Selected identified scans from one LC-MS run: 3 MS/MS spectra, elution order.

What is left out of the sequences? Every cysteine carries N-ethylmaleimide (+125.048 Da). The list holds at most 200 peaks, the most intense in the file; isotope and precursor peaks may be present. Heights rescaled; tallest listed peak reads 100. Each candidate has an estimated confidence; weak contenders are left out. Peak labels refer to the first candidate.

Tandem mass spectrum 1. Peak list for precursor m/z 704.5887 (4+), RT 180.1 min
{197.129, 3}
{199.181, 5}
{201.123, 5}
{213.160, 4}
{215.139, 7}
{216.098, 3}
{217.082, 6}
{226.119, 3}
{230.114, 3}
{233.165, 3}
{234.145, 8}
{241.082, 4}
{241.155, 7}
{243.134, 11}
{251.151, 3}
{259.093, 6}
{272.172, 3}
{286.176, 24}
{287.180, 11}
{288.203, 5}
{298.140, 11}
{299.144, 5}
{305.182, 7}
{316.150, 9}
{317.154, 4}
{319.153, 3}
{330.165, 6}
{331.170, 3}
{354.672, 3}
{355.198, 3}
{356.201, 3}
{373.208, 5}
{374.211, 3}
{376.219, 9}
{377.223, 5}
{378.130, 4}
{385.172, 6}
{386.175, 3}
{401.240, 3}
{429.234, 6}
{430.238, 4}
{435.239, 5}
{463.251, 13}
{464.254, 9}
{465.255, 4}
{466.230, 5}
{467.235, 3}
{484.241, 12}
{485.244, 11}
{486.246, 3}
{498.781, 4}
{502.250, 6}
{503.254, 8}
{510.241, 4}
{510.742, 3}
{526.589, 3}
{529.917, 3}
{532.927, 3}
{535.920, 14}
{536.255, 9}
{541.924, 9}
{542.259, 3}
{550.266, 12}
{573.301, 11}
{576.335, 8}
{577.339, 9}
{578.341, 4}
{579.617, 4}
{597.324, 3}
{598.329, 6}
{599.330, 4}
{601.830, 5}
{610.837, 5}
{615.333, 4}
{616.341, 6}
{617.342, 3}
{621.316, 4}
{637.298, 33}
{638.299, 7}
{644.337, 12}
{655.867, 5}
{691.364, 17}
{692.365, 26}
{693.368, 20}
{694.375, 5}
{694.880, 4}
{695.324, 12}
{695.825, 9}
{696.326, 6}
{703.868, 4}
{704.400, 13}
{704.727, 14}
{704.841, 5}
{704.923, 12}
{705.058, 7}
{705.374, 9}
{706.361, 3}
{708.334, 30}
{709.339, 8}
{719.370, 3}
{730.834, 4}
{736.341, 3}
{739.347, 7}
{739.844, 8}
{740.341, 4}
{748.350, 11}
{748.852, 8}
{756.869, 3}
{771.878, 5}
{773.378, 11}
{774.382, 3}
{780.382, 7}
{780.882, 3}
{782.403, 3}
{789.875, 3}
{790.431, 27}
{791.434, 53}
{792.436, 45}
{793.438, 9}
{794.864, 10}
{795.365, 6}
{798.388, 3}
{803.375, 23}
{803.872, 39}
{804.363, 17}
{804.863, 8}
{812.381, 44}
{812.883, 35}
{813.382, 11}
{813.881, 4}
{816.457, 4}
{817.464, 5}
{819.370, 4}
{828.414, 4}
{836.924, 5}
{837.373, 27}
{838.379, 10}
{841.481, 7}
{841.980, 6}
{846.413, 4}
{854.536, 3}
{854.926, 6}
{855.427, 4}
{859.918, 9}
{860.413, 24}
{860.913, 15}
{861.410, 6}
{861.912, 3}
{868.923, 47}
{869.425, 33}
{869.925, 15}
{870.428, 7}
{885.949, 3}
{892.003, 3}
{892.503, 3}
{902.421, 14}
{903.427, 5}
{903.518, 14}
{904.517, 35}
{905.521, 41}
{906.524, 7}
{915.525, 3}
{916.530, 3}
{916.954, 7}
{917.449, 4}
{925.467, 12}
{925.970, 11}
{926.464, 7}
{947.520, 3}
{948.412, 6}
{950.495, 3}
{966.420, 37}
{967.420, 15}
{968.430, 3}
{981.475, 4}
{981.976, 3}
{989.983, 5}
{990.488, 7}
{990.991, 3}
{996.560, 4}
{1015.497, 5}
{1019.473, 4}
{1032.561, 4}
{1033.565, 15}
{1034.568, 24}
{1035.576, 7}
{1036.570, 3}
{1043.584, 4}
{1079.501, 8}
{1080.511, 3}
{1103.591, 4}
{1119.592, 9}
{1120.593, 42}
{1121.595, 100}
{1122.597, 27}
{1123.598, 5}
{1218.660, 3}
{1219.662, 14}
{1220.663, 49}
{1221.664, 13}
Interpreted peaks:
- 216.098: a2
- 288.203: y2
- 319.153: y5 2+
- 354.672: y6 2+
- 435.239: y3
- 541.924: b15 3+
- 542.259: b15 3+ 13C
- 550.266: y4
- 573.301: y5-CH4SO
- 579.617: b16 3+
- 637.298: y5
- 638.299: y5 13C
- 644.337: y6-CH4SO
- 708.334: y6
- 709.339: y6 13C
- 739.347: b14-H2O 2+
- 739.844: b14-NH3 2+
- 740.341: b14-NH3 2+ 13C
- 748.350: b14 2+
- 748.852: b14 2+ 13C
- 773.378: y7-CH4SO
- 774.382: y7-CH4SO 13C
- 803.375: b15-H2O 2+
- 803.872: b15-NH3 2+
- 812.381: b15 2+
- 812.883: b15 2+ 13C
- 813.382: b15 2+ 13C2
- 813.881: b15 2+ 13C3
- 819.370: y7-H2O
- 837.373: y7
- 838.379: y7 13C
- 859.918: b16-H2O 2+
- 860.413: b16-NH3 2+
- 860.913: b16-NH3 2+ 13C
- 861.410: b16-NH3 2+ 13C2
- 861.912: b16-NH3 2+ 13C3
- 868.923: b16 2+
- 869.425: b16 2+ 13C
- 869.925: b16 2+ 13C2
- 870.428: b16 2+ 13C3
- 902.421: y8-CH4SO
- 903.427: y8-CH4SO 13C
- 916.954: b17-NH3 2+
- 917.449: b17-NH3 2+ 13C
- 925.467: b17 2+
- 925.970: b17 2+ 13C
- 926.464: b17 2+ 13C2
- 948.412: y8-H2O
- 966.420: y8
- 967.420: y8 13C
- 968.430: y8 13C2
- 981.475: b18-NH3 2+
- 981.976: b18-NH3 2+ 13C
- 989.983: b18 2+
- 990.488: b18 2+ 13C
- 990.991: b18 2+ 13C2
- 1079.501: y9
- 1080.511: y9 13C
Interpretation: QDM[+15.9949]PSALHRVEGASQLLEEASDM[+15.9949]LR
Probability: 0.90
Next best: none close
Calculated monoisotopic mass: 2814.3276 Da | Bonds covered: 10 of 24 | Precursor neutral mass: 2814.326 Da

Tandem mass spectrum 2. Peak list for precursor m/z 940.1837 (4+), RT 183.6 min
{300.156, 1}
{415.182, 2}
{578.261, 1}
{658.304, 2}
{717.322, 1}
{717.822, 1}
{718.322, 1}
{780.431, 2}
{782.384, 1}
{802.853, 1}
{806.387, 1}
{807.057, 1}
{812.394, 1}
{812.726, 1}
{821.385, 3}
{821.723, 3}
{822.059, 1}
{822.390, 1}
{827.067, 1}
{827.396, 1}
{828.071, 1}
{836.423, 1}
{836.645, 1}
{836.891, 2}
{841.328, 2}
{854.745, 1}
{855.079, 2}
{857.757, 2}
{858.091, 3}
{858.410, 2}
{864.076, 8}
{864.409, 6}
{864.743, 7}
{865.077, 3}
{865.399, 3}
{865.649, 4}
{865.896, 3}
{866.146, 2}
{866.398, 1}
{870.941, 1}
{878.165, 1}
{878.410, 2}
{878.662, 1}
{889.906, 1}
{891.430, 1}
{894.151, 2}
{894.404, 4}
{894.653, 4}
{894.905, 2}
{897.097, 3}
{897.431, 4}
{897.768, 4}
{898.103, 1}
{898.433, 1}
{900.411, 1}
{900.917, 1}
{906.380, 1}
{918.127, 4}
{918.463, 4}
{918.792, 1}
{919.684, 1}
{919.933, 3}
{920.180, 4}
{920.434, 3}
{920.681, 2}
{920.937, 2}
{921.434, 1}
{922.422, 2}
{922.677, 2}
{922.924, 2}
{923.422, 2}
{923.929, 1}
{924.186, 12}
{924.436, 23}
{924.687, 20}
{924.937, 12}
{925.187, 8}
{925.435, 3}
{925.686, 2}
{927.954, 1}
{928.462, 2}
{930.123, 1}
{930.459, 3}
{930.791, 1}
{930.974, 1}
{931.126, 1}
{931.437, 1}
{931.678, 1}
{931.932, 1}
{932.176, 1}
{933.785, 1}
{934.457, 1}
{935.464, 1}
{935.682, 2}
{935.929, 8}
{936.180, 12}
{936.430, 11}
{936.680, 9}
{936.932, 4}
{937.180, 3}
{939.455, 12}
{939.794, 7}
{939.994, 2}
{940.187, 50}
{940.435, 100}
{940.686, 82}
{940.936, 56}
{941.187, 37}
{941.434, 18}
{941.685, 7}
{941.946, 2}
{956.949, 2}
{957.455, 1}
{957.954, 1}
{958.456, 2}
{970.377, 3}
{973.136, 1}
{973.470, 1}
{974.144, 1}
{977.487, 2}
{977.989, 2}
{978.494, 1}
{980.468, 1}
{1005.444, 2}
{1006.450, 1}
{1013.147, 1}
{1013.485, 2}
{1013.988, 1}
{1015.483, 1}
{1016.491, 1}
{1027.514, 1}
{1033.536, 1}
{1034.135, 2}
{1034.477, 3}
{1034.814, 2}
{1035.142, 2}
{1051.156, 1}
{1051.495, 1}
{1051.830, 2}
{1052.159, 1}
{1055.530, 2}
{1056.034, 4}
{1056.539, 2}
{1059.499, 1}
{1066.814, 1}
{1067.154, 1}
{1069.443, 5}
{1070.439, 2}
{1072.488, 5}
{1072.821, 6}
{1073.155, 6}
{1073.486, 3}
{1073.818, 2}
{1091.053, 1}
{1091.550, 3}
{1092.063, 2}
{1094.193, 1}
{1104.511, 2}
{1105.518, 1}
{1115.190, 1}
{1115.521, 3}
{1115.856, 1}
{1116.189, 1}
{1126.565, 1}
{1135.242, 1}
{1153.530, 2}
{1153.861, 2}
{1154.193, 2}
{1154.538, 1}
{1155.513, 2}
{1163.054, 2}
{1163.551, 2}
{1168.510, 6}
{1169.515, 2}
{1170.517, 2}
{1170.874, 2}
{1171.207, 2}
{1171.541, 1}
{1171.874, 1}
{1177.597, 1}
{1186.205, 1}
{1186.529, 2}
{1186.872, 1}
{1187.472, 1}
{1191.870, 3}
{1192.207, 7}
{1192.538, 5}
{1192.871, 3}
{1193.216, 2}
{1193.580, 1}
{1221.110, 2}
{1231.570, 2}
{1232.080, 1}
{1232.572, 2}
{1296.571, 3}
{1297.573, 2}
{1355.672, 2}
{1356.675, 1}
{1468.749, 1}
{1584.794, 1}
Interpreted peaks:
- 300.156: b3
- 415.182: b4
- 578.261: y13 3+
- 658.304: b6
- 717.322: y10 2+
- 717.822: y10 2+ 13C
- 718.322: y10 2+ 13C2
- 802.853: y12 2+
- 841.328: y5
- 857.757: y21 3+
- 858.091: y21 3+ 13C
- 864.076: b22 3+
- 864.409: b22 3+ 13C
- 864.743: b22 3+ 13C2
- 865.077: b22 3+ 13C3
- 865.399: y27 4+
- 865.649: y27 4+ 13C
- 865.896: y27 4+ 13C2
- 866.146: y27 4+ 13C3
- 894.151: y28 4+
- 894.404: y28 4+ 13C
- 894.653: y28 4+ 13C2
- 894.905: y28 4+ 13C3
- 897.097: b23 3+
- 897.431: b23 3+ 13C
- 897.768: b23 3+ 13C2
- 898.103: b23 3+ 13C3
- 900.411: b15 2+
- 900.917: b15 2+ 13C
- 906.380: y6-CH4SO
- 922.422: y29 4+
- 922.677: y29 4+ 13C
- 922.924: y29 4+ 13C2
- 924.186: precursor-CH4SO 4+
- 924.436: precursor-CH4SO 4+ 13C
- 924.687: precursor-CH4SO 4+ 13C2
- 924.937: precursor-CH4SO 4+ 13C3
- 930.123: b24 3+
- 930.459: b24 3+ 13C
- 930.791: b24 3+ 13C2
- 931.126: b24 3+ 13C3
- 935.682: precursor-H2O 4+
- 935.929: precursor-NH3 4+
- 936.180: precursor-NH3 4+ 13C
- 936.430: precursor-NH3 4+ 13C2
- 936.680: precursor-NH3 4+ 13C3
- 940.187: precursor 4+
- 940.435: precursor 4+ 13C
- 940.686: precursor 4+ 13C2
- 940.936: precursor 4+ 13C3
- 956.949: b16 2+
- 957.455: b16 2+ 13C
- 957.954: b16 2+ 13C2
- 958.456: b16 2+ 13C3
- 970.377: y6
- 973.136: b25 3+
- 973.470: b25 3+ 13C
- 1005.444: y7-CH4SO
- 1006.450: y7-CH4SO 13C
- 1015.483: y16 2+
- 1034.135: y24 3+
- 1034.477: y24 3+ 13C
- 1034.814: y24 3+ 13C2
- 1035.142: y24 3+ 13C3
- 1069.443: y7
- 1070.439: y7 13C
- 1072.488: y25 3+
- 1072.821: y25 3+ 13C
- 1073.155: y25 3+ 13C2
- 1073.486: y25 3+ 13C3
- 1104.511: y8-CH4SO
- 1105.518: y8-CH4SO 13C
- 1115.190: y26 3+
- 1115.521: y26 3+ 13C
- 1115.856: y26 3+ 13C2
- 1116.189: y26 3+ 13C3
- 1153.530: y27 3+
- 1153.861: y27 3+ 13C
- 1154.193: y27 3+ 13C2
- 1163.054: b20 2+
- 1163.551: b20 2+ 13C
- 1168.510: y8
- 1169.515: y8 13C
- 1170.517: y8 13C2
- 1187.472: b9
- 1191.870: y28 3+
- 1192.207: y28 3+ 13C
- 1192.538: y28 3+ 13C2
- 1192.871: y28 3+ 13C3
- 1231.570: b21 2+
- 1232.080: b21 2+ 13C
- 1232.572: y9-CH4SO
- 1296.571: y9
- 1297.573: y9 13C
Interpretation: ALDDKDCWDRLGQSALLQGNHQVVEM[+15.9949]CYQR
Probability: 0.99
Next best: none close
Calculated monoisotopic mass: 3756.7083 Da | Bonds covered: 18 of 29 | Precursor neutral mass: 3756.706 Da

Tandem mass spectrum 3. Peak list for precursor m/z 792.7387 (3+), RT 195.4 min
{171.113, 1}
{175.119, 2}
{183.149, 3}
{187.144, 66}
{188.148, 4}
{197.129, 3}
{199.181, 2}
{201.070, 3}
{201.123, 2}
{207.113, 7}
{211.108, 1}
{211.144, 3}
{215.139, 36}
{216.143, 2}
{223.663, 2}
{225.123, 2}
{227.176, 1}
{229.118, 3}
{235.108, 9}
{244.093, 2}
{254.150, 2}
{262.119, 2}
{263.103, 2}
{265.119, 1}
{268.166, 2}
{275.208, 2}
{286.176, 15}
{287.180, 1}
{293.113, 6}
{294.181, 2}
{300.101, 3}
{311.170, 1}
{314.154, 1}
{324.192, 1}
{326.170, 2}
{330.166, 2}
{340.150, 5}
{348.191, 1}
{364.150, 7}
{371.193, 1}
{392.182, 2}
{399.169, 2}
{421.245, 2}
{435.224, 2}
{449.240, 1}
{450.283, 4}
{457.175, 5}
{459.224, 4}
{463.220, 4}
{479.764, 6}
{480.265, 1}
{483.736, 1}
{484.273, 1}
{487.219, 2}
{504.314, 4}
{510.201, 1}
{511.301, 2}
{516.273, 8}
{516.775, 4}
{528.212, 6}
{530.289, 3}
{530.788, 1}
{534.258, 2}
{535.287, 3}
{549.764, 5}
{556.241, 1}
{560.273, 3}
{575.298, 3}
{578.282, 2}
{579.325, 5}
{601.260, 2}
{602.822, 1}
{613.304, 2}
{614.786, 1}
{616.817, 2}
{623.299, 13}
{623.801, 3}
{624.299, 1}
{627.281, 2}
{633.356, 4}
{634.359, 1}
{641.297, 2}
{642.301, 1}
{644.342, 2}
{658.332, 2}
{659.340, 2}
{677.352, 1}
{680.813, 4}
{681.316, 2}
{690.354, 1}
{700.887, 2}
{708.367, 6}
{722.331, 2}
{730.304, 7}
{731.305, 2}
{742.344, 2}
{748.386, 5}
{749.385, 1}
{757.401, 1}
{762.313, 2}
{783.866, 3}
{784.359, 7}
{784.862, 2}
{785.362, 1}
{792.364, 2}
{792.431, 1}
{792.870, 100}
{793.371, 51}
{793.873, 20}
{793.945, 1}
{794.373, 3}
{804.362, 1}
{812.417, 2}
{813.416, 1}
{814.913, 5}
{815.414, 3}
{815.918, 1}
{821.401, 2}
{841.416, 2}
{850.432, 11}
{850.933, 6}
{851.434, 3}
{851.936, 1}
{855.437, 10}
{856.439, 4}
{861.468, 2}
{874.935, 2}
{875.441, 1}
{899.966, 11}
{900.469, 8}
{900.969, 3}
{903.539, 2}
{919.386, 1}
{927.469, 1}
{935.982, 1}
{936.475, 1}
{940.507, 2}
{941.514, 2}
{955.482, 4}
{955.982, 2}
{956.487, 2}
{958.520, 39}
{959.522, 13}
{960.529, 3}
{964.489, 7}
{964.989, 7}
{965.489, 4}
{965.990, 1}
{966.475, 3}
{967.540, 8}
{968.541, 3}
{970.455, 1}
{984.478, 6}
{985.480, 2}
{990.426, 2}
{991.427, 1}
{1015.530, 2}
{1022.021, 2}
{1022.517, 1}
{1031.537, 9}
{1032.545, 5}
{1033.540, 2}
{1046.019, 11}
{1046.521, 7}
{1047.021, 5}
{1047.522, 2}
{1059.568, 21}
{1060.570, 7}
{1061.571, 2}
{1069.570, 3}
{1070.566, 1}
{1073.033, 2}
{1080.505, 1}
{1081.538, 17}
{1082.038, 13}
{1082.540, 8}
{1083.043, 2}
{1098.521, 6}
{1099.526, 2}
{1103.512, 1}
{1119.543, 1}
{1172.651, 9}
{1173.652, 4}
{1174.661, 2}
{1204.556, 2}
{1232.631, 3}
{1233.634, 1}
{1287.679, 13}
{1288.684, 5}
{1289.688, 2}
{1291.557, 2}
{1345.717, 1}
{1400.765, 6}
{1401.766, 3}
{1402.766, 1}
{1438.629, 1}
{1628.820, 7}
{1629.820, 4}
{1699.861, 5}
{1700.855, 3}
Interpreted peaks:
- 171.113: int VA
- 183.149: int PL-CO
- 187.144: a2
- 188.148: a2 13C
- 197.129: b2-H2O
- 201.123: int EV-CO
- 207.113: int AY-CO
- 211.108: int EV-H2O
- 211.144: int PL
- 215.139: b2
- 216.143: b2 13C
- 229.118: int EV
- 235.108: int AY
- 265.119: int YE-CO
- 268.166: b3-H2O
- 275.208: y2
- 286.176: b3
- 287.180: b3 13C
- 293.113: int YE
- 300.101: int AC
- 326.170: int PLD
- 330.166: int DIT
- 348.191: int LAY
- 364.150: int AYE
- 392.182: int YEV
- 399.169: int VAC
- 421.245: a4
- 449.240: b4
- 457.175: int CLD
- 463.220: int AYEV
- 479.764: y8 2+
- 480.265: y8 2+ 13C
- 504.314: y4
- 528.212: int EVAC
- 530.289: y9 2+
- 530.788: y9 2+ 13C
- 560.273: b5-H2O
- 578.282: b5
- 633.356: y5
- 634.359: y5 13C
- 644.342: y11 2+
- 677.352: b6
- 700.887: y12 2+
- 748.386: b7
- 749.385: b7 13C
- 814.913: y13 2+
- 815.414: y13 2+ 13C
- 815.918: y13 2+ 13C2
- 850.432: y14 2+
- 850.933: y14 2+ 13C
- 851.434: y14 2+ 13C2
- 851.936: y14 2+ 13C3
- 861.468: y7
- 899.966: y15 2+
- 900.469: y15 2+ 13C
- 900.969: y15 2+ 13C2
- 940.507: y8-H2O
- 955.482: y16-H2O 2+
- 955.982: y16-H2O 2+ 13C
- 956.487: y16-H2O 2+ 13C2
- 958.520: y8
- 959.522: y8 13C
- 960.529: y8 13C2
- 964.489: y16 2+
- 964.989: y16 2+ 13C
- 965.489: y16 2+ 13C2
- 965.990: y16 2+ 13C3
- 1046.019: y17 2+
- 1046.521: y17 2+ 13C
- 1047.021: y17 2+ 13C2
- 1047.522: y17 2+ 13C3
- 1059.568: y9
- 1060.570: y9 13C
- 1061.571: y9 13C2
- 1073.033: y18-NH3 2+
- 1081.538: y18 2+
- 1082.038: y18 2+ 13C
- 1082.540: y18 2+ 13C2
- 1083.043: y18 2+ 13C3
- 1172.651: y10
- 1173.652: y10 13C
- 1174.661: y10 13C2
- 1204.556: b10
- 1287.679: y11
- 1288.684: y11 13C
- 1289.688: y11 13C2
- 1400.765: y12
- 1401.766: y12 13C
- 1402.766: y12 13C2
- 1628.820: b14
- 1629.820: b14 13C
- 1699.861: y14
- 1700.855: y14 13C
Interpretation: TLAYEVACLDITPLDETQKK
Probability: 0.99
Next best: none close
Calculated monoisotopic mass: 2375.1930 Da | Bonds covered: 16 of 19 | Precursor neutral mass: 2375.194 Da

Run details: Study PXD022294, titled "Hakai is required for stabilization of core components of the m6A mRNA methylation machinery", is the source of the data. The sample analysed here came from Drosophila melanogaster. Sample details: strain: S2R+; material: cells; genotype: control knockdown (lacZ dsRNA). The proteins were cleaved with trypsin. Mass spectrometer: Q Exactive Plus. Fragmentation method: HCD.